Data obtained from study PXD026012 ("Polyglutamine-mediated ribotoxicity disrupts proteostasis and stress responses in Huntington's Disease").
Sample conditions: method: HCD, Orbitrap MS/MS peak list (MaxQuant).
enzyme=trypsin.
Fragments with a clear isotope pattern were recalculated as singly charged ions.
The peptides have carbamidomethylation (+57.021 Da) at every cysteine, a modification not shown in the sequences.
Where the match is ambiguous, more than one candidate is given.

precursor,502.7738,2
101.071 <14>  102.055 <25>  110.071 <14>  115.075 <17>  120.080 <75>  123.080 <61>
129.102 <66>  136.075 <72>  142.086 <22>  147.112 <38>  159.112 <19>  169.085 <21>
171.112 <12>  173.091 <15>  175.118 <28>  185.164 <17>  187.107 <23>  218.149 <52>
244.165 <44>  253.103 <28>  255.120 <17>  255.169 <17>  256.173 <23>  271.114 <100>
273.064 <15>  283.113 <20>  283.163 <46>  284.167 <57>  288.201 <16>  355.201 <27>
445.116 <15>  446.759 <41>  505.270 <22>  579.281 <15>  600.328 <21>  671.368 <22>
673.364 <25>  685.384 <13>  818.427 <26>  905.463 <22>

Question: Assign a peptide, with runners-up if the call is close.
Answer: VSFAGDAIPK
Confidence in the match: 99%

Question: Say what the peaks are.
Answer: 147.11 is y1; 244.17 is y2; 600.33 is y6; 671.37 is y7; 818.43 is y8; 905.46 is y9; 187.11 is b2; 129.10 is y1-H2O; 159.11 is a2; 120.08 is immonium F

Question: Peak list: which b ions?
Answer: b2.